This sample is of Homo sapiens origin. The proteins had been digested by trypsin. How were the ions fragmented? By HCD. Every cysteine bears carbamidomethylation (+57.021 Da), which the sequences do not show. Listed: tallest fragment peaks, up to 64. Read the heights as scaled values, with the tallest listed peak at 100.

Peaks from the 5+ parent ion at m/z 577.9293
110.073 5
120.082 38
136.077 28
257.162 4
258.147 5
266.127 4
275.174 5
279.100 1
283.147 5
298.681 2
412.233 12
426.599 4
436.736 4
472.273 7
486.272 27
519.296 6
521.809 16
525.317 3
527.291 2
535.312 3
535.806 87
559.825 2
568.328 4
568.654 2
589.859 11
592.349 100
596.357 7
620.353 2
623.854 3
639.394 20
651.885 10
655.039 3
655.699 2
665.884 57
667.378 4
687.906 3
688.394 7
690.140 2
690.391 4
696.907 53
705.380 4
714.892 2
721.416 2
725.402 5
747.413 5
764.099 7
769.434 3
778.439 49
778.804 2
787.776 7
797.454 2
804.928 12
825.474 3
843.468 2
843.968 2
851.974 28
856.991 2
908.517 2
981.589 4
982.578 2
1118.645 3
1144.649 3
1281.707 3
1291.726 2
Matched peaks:
ion	m/z
y2 +QK	275.174
y3 +H	412.233
y4 +L	525.317
y5 +A	596.357
y5++	298.681
y6 +E	725.402
y10++	589.859
y11++ +V	639.394
y11+++	426.599
y12++ +D	696.907
y13++ +Y	778.439
y13+++	519.296
y14++ +F	851.974
y15++ +I	908.517
b4	486.272
b7++ +RET	436.736
b9++ +VV	535.806
b10++ +I	592.349
b11++ +F	665.884
b12++ +Y	747.413
b13++ +D	804.928
b16+++ +VVR	655.039
b19+++ +VVE	764.099
b20+++ +A	787.776
b21+++ +L	825.474
y2-H2O	257.162
y2-NH3	258.147
y12-H2O++	687.906
y12-NH3++	688.394
y13-H2O++	769.434
y14-NH3++	843.468
b9-NH3++	527.291
int. HQ	266.127
int. YD	279.100
immonium H	110.073
immonium F	120.082
immonium Y	136.077
y14-NH3++ isotope	843.968
Likeliest peptide: RLSERETVVIFYDVVRVVEALHQK
Est. probability: 99%
PTMs: none; Molecular formula: C130H213N37O37; Calculated monoisotopic mass: 2884.5923 Da; Precursor mass error: +6.2 ppm; Share of listed intensity explained: 86%; Protein match: Serine/threonine-protein kinase 40 (STK40, Q8N2I9); Order taken from the database: R1-E4, R5-T7, V15-R16, Q23-K24